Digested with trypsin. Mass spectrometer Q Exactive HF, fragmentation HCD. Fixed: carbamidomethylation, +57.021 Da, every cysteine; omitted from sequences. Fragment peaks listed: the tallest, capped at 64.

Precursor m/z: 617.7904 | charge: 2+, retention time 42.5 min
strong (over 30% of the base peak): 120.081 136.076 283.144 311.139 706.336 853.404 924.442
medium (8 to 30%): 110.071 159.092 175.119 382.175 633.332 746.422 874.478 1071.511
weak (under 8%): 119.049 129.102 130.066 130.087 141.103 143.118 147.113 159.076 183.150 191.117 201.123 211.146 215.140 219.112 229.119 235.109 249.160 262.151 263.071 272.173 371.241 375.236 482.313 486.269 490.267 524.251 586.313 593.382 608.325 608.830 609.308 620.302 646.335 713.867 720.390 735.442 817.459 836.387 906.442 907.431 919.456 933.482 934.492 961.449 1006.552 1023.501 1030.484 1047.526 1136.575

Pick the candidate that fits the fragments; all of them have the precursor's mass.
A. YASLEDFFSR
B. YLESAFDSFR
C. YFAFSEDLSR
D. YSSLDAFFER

Answer: C
Ion types: b and y; matched: 4 for A, 3 for B, 10 for C and 2 for D.

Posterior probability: 0.99
Peak annotations: immonium F 120.081 | immonium Y 136.076 | y1 175.119 | FA-CO internal 191.117 | LS internal 201.123 | FA internal 219.112 | DL internal 229.119 | FS internal 235.109 | y2 262.151 | a2 283.144 | b2 311.139 | y3 375.236 | b3 382.175 | y4 490.267 | y6 706.336 | y7 853.404 | y8 924.442 | y9 1071.511